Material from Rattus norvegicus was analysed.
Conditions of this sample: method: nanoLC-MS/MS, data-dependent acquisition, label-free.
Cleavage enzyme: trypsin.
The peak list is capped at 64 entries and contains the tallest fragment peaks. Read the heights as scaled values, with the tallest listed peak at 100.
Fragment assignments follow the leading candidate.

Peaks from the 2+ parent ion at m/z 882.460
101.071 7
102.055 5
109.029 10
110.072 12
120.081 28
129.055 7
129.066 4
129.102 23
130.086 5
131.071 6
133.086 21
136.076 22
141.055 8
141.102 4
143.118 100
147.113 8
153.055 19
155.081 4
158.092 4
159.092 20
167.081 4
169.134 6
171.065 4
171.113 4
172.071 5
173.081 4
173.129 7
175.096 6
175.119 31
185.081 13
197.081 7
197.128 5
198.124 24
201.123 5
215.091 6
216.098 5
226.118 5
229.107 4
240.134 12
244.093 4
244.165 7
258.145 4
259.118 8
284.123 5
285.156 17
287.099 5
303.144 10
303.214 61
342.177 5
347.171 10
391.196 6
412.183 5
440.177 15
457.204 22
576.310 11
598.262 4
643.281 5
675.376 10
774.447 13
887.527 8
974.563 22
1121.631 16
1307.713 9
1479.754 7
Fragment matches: imm F = 120.081, a1 = 143.118, y1-NH3 = 158.092, imm W = 159.092, b1 = 171.113, int(NG) = 172.071, int(SI-CO) = 173.129, y1 = 175.119, int(SI) = 201.123, int(VAS-H2O) = 240.134, int(VAS) = 258.145, b2 = 285.156, int(NGD) = 287.099, y2 = 303.214, b3 = 342.177, b4-NH3 = 440.177, b4 = 457.204, y5 = 576.310, b5 = 643.281, y6 = 675.376, y7 = 774.447, y8 = 887.527, y9 = 974.563, y10 = 1121.631, y11 = 1307.713, y13 = 1479.754
Proposed sequence: [Carbamidomethyl]-LNGDWFSIVVASDKR
Confidence: probable
Mods: carbamidomethylation on the N-terminus; Chemical formula: C79H122N22O24; Matched intensity: 59%; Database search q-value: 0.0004; Precursor neutral mass: 1762.905 Da